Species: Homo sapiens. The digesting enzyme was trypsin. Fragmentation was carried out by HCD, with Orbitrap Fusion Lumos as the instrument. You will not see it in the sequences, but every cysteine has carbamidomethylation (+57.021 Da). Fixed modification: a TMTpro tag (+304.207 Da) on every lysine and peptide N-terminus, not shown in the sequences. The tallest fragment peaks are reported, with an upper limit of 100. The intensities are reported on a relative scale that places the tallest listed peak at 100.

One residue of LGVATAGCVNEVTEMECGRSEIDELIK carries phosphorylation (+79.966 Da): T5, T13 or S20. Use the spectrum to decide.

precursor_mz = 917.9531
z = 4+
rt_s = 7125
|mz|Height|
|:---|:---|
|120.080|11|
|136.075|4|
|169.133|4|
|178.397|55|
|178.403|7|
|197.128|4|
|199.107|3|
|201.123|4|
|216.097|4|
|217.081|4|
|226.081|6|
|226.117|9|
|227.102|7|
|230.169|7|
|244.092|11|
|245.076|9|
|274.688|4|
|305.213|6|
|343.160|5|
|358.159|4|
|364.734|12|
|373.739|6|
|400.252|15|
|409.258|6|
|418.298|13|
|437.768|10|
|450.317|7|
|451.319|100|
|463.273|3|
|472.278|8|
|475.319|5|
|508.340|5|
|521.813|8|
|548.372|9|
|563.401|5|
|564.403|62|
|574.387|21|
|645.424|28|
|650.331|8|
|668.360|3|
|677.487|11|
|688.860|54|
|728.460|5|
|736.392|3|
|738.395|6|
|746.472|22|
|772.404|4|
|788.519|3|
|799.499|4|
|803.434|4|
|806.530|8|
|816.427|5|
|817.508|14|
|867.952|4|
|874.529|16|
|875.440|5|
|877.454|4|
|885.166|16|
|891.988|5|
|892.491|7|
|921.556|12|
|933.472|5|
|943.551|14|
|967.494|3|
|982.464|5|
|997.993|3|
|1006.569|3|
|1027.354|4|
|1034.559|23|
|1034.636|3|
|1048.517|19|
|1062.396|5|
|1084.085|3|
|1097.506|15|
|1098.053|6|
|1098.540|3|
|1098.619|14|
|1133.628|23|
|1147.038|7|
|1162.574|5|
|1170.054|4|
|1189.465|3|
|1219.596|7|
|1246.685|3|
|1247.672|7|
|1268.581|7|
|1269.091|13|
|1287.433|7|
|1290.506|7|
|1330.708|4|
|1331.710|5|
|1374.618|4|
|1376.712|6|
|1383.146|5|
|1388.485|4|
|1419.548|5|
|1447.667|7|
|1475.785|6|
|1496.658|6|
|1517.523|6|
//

A modification at S20 accounts for y10++ at 772.404, y13++ at 982.464 and b19++ at 1170.054, whereas one at T13 does not. There is a fit between b5+ at 746.472, b8+ at 1034.559 and b9+ at 1133.628 and S20, and none between b5+ at 746.472, b8+ at 1034.559 and b9+ at 1133.628 and T5. Assigned site S20: LGVATAGCVNEVTEMECGRS(ph)EIDELIK.

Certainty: 99%
Peak annotations:
  451.319 y1+
  564.403 y2+
  645.424 b4+
  1133.628 b9+
  1034.559 b8+
  746.472 b5+
  574.387 b3+
  1048.517 y15-H3PO4++
  874.529 b7+
  1097.506 y15++
  817.508 b6+
  1269.091 b21-H3PO4++
  418.298 b1+
  921.556 y5+
  244.092 int NE
  677.487 y3+
  245.076 int DE
  806.530 y4+
  1147.038 y16++
  1447.667 b24-H3PO4++
  1268.581 y18++
  1219.596 y18-H3PO4++
  1247.672 b10+
  1098.053 y16-H3PO4++
  1376.712 b11+
  226.081 int NE-H2O
  1475.785 b12+
  1496.658 b24++
  305.213 cleaved tag
  1383.146 b23-H3PO4++
  933.472 y13-H3PO4++
  728.460 b5-H2O+
  1162.574 y17-H3PO4++
  982.464 y13++
  343.160 int VNE
  475.319 b2+
  1170.054 b19++
  799.499 b6-H2O+
  216.097 int NE-CO
  358.159 int EID
  803.434 y11-H3PO4++
  867.952 y12-H3PO4++
  201.123 int VT
  217.081 int DE-CO
  1374.618 b22++
  772.404 y10++
  788.519 y4-H2O+
  997.993 y14-H3PO4++
  1006.569 a8+
  1034.636 y6+